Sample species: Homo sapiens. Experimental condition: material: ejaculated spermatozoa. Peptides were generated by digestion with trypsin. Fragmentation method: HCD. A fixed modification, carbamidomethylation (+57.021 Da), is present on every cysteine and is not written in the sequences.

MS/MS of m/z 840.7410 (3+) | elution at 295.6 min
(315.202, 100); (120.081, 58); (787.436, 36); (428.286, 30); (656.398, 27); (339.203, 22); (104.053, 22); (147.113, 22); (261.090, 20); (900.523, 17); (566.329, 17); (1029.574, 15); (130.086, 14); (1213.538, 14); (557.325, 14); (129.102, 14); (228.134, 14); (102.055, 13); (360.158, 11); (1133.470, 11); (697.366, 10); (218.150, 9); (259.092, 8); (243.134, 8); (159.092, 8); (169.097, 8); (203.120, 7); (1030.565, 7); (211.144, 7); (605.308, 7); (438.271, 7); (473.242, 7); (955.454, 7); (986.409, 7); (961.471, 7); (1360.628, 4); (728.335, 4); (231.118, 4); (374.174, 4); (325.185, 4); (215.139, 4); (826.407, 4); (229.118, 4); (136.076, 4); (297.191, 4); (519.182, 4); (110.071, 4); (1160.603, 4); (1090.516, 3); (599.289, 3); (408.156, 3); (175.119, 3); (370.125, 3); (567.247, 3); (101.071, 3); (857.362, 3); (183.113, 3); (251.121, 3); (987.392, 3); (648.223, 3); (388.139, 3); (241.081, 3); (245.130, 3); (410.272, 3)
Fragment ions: 101.071 is imm Q, 102.055 is imm E, 104.053 is imm M, 120.081 is imm F, 129.102 is y1-H2O, 130.086 is y1-NH3, 147.113 is y1, 169.097 is int. PA, 203.120 is int. MV-CO, 211.144 is int. PL, 215.139 is int. EI-CO, 218.150 is y2, 228.134 is b2, 229.118 is int. VE, 231.118 is int. MV, 241.081 is int. EE-H2O, 243.134 is int. EI, 245.130 is int. IM, 259.092 is int. EE, 261.090 is int. ME, 297.191 is a3, 315.202 is y3, 325.185 is b3, 339.203 is int. PLQ, 360.158 is int. MVE, 374.174 is int. MEI, 408.156 is int. EFM, 428.286 is y4, 438.271 is b4, 473.242 is int. EIMV, 557.325 is y5, 566.329 is b5, 599.289 is int. PLQME, 656.398 is y6, 697.366 is b6, 787.436 is y7, 826.407 is b7, 900.523 is y8, 955.454 is b8, 1160.603 is y10, 1213.538 is b10
Likeliest peptide: INPLQMEEEEFMEIMVEIPAK
Assignment confidence: 99%
Mods: none
Molecular formula: C111H178N24O36S3
Precursor error: +0.6 ppm
Matched intensity: 84%
Bond coverage: 17 of 20